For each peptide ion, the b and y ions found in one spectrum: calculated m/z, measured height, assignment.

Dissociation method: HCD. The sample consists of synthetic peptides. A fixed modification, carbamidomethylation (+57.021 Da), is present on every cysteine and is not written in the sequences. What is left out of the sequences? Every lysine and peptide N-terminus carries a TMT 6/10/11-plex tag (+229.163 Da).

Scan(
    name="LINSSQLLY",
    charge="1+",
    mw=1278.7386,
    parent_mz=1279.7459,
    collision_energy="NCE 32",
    mzs=np.array([343.254, 456.338, 570.381, 657.413, 744.445, 872.504, 985.588, 1098.672]),
    intensities=np.array([37.01, 35.01, 31.01, 26.00, 31.01, 100.00, 89.99, 48.00]),
    annotation=["b1", "b2", "b3", "b4", "b5", "b6", "b7", "b8"]
)

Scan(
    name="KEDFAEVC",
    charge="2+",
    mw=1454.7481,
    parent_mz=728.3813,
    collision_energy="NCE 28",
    mzs=np.array([179.048, 278.117, 407.159, 489.787, 525.305, 587.428, 589.827, 625.265, 639.361, 716.471, 831.498, 978.566, 1049.603, 1178.646, 1277.714]),
    intensities=np.array([22.00, 14.00, 1.00, 6.00, 11.00, 2.00, 91.99, 2.00, 100.00, 1.00, 5.00, 2.00, 3.00, 8.00, 4.00]),
    annotation=["y1", "y2", "y3", "b4(2+)", "b5(2+)", "b1", "b6(2+)", "y5", "b7(2+)", "b2", "b3", "b4", "b5", "b6", "b7"]
)

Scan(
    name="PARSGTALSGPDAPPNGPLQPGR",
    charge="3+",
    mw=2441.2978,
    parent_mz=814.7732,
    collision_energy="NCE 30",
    mzs=np.array([175.119, 329.193, 468.257, 492.295, 516.783, 535.811, 552.301, 564.322, 658.341, 667.389, 670.362, 686.852, 705.881, 724.410, 754.407, 838.453, 859.955, 870.500, 888.466, 935.506, 983.584, 993.534, 1032.558, 1057.563, 1070.616, 1103.596, 1127.637, 1218.623, 1315.675, 1339.717, 1372.697, 1410.754, 1459.729]),
    intensities=np.array([3.78, 16.98, 5.66, 7.55, 84.91, 5.66, 1.89, 13.21, 3.78, 5.66, 100.00, 1.89, 75.49, 5.66, 15.10, 3.78, 5.66, 1.89, 3.78, 30.20, 5.66, 1.89, 56.59, 11.32, 3.78, 28.30, 9.44, 3.78, 3.78, 16.98, 1.89, 22.64, 1.89]),
    annotation=["y1", "y3", "y9(2+)", "b8(2+)", "y10(2+)", "b9(2+)", "y11(2+)", "b10(2+)", "y13(2+)", "y6", "b12(2+)", "y14(2+)", "b13(2+)", "y7", "b14(2+)", "y8", "b16(2+)", "b7", "b17(2+)", "y9", "b8", "b19(2+)", "y10", "b20(2+)", "b9", "y11", "b10", "y12", "y13", "b12", "y14", "b13", "y15"]
)

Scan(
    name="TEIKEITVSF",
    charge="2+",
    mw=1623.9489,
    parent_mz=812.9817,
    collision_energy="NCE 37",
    mzs=np.array([166.086, 253.118, 331.218, 460.260, 530.326, 573.345, 586.868, 637.392, 686.926, 730.442, 930.602, 1052.619, 1059.645, 1165.703, 1172.729, 1273.777, 1294.746]),
    intensities=np.array([5.00, 9.00, 10.00, 29.00, 100.00, 20.00, 62.99, 97.02, 31.01, 18.99, 4.00, 5.00, 9.00, 4.00, 4.00, 3.00, 2.00]),
    annotation=["y1", "y2", "b1", "b2", "b5(2+)", "b3", "b6(2+)", "b7(2+)", "b8(2+)", "b9(2+)", "b4", "y7", "b5", "y8", "b6", "b7", "y9"]
)

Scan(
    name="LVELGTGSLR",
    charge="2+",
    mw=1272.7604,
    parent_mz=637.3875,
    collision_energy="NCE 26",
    mzs=np.array([175.119, 288.203, 343.254, 375.235, 432.257, 442.323, 533.304, 571.365, 590.326, 684.449, 703.410, 832.452, 842.518, 931.521, 986.572, 1099.656]),
    intensities=np.array([83.98, 7.00, 100.00, 3.00, 5.00, 46.00, 6.00, 79.00, 27.00, 29.00, 58.98, 31.01, 11.00, 54.98, 23.00, 18.01]),
    annotation=["y1", "y2", "b1", "y3", "y4", "b2", "y5", "b3", "y6", "b4", "y7", "y8", "b6", "y9", "b8", "b9"]
)

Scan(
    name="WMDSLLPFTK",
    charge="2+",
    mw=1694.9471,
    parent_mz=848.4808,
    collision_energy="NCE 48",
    mzs=np.array([376.276, 416.250, 477.323, 547.290, 624.392, 662.317, 749.349, 862.433, 975.517]),
    intensities=np.array([29.00, 46.00, 25.00, 13.00, 9.00, 100.00, 58.98, 17.00, 4.00]),
    annotation=["y1", "b1", "y2", "b2", "y3", "b3", "b4", "b5", "b6"]
)

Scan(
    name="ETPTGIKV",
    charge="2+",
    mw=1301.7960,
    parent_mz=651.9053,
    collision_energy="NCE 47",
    mzs=np.array([359.213, 460.260, 475.344, 588.428, 645.450, 658.361, 715.382, 746.497, 828.466, 843.550, 944.598]),
    intensities=np.array([100.00, 43.99, 37.01, 7.00, 16.00, 8.00, 25.00, 9.00, 8.00, 16.00, 3.00]),
    annotation=["b1", "b2", "y2", "y3", "y4", "b4", "b5", "y5", "b6", "y6", "y7"]
)

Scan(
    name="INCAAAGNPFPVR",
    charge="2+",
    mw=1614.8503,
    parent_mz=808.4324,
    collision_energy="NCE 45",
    mzs=np.array([175.119, 343.254, 371.240, 457.297, 518.309, 615.361, 617.328, 688.365, 759.402, 786.426, 830.439, 857.463, 887.461, 928.500, 999.537, 1001.504, 1159.568, 1273.611]),
    intensities=np.array([100.00, 50.00, 34.01, 38.99, 7.00, 35.01, 49.00, 66.99, 60.99, 7.00, 29.00, 8.00, 29.00, 6.00, 5.00, 35.01, 3.00, 6.00]),
    annotation=["y1", "b1", "y3", "b2", "y4", "y5", "b3", "b4", "b5", "y7", "b6", "y8", "b7", "y9", "y10", "b8", "y11", "y12"]
)